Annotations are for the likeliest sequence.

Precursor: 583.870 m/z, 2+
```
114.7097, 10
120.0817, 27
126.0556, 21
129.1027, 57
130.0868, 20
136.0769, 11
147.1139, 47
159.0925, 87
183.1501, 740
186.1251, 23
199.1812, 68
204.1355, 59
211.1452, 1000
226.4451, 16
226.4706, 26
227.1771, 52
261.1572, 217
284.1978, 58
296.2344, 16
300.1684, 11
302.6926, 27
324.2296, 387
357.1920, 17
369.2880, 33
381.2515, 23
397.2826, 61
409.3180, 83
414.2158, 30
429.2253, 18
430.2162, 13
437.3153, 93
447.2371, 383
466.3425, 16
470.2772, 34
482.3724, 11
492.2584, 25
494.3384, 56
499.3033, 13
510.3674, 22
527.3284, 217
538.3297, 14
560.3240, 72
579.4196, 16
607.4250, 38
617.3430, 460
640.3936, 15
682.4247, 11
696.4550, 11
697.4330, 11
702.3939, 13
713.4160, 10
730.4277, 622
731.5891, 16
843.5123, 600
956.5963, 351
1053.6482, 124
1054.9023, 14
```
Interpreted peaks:
  147.11 y1 +K
  204.14 y2 +G
  261.16 y3 +G
  447.24 y4 +W
  560.32 y5 +I
  617.34 y6 +G
  730.43 y7 +L
  843.51 y8 +I
  956.60 y9 +L
  1053.65 y10 +P
  527.33 y10^2+
  211.15 b2 +IP
  324.23 b3 +L
  437.32 b4 +I
  607.43 b6 +LG
  129.10 y1-H2O
  130.09 y1-NH3
  186.13 y2-H2O
  429.23 y4-H2O
  183.15 a2
  296.23 a3
  409.32 a4
  199.18 int. LI-CO
  227.18 int. LI
  284.20 int. ILG
  357.19 int. GIW
  397.28 int. LILG
  414.22 int. GIWG
  470.28 int. LGIW
  494.34 int. PLILG
  159.09 imm W
Putative peptide: IPLILGIWGGK, probability 0.99
Formula: C58H95N13O12
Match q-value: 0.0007

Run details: Proteolysis: trypsin. Fragmented using HCD.